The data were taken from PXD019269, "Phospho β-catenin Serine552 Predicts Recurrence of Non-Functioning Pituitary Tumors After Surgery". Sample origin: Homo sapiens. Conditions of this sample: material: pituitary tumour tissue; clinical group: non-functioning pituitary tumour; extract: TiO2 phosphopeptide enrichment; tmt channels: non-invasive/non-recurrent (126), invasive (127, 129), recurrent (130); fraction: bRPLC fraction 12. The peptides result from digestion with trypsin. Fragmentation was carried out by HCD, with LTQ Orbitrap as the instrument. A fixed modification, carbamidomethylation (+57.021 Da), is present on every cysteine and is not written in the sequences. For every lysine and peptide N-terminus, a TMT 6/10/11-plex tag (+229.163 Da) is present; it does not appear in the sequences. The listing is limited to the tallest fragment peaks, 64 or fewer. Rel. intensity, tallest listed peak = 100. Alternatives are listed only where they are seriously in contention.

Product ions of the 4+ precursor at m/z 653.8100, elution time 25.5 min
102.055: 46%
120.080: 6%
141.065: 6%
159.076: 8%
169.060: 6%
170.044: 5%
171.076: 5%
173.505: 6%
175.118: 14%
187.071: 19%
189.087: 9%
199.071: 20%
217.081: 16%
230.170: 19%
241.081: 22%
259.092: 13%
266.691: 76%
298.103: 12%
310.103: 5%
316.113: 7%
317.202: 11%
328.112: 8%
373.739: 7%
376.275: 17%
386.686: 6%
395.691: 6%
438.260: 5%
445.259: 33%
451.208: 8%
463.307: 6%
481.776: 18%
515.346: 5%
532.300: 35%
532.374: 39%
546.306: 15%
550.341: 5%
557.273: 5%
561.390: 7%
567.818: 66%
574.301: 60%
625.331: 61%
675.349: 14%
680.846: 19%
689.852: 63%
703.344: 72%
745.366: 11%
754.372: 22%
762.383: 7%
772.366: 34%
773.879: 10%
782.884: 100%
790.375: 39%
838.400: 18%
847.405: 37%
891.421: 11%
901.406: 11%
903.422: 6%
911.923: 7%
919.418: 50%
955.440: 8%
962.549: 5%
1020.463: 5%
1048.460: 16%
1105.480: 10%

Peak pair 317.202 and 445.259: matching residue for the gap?
The peaks are 128.057 apart, matching glutamine (Q) with residue mass 128.059.

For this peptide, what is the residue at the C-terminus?
Arginine, symbol R.

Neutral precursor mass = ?
The m/z less the proton mass (1.00728), all multiplied by 4, is 2611.211 Da.

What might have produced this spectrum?
#1 SQEESEEGEEDATSEVDKR: firm

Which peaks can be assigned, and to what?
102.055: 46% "imm. E"
120.080: 6% "?"
141.065: 6% "?"
159.076: 8% "EG-CO internal"
169.060: 6% "EG-H2O internal"
170.044: 5% "?"
171.076: 5% "TS-H2O internal"
173.505: 6% "?"
175.118: 14% "y1"
187.071: 19% "EG internal"
189.087: 9% "TS internal"
199.071: 20% "ES-H2O internal"
217.081: 16% "ES internal"
230.170: 19% "whole tag"
241.081: 22% "EE-H2O internal"
259.092: 13% "EE internal"
266.691: 76% "y2²⁺"
298.103: 12% "EEG-H2O internal"
310.103: 5% "?"
316.113: 7% "EEG internal"
317.202: 11% "b1"
328.112: 8% "?"
373.739: 7% "y4²⁺"
376.275: 17% "?"
386.686: 6% "?"
395.691: 6% "?"
438.260: 5% "y5²⁺"
445.259: 33% "b2"
451.208: 8% "?"
463.307: 6% "?"
481.776: 18% "y6²⁺"
515.346: 5% "y2-NH3"
532.300: 35% "y7²⁺"
532.374: 39% "y2"
546.306: 15% "a3"
550.341: 5% "?"
557.273: 5% "b3-NH3"
561.390: 7% "?"
567.818: 66% "y8²⁺"
574.301: 60% "b3"
625.331: 61% "y9²⁺"
675.349: 14% "a4"
680.846: 19% "y10-H2O²⁺"
689.852: 63% "y10²⁺"
703.344: 72% "b4"
745.366: 11% "y11-H2O²⁺"
754.372: 22% "y11²⁺"
762.383: 7% "a5"
772.366: 34% "b5-H2O"
773.879: 10% "y12-H2O²⁺"
782.884: 100% "y12²⁺"
790.375: 39% "b5"
838.400: 18% "y13-H2O²⁺"
847.405: 37% "y13²⁺"
891.421: 11% "a6"
901.406: 11% "b6-H2O"
903.422: 6% "?"
911.923: 7% "y14²⁺"
919.418: 50% "b6"
955.440: 8% "y15²⁺"
962.549: 5% "y6"
1020.463: 5% "a7"
1048.460: 16% "b7"
1105.480: 10% "b8"

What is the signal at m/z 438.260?
That's y5²⁺ at m/z 438.260, in other words the last 5 residues (EVDKR), charge 2+.

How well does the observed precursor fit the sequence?
The theoretical m/z is 653.8107, which gives an error of -1.1 ppm.

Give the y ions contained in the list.
y1, y2, y4, y5, y6, y7, y8, y9, y10, y11, y12, y13, y14 and y15.

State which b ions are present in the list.
b1, b2, b3, b4, b5, b6, b7 and b8.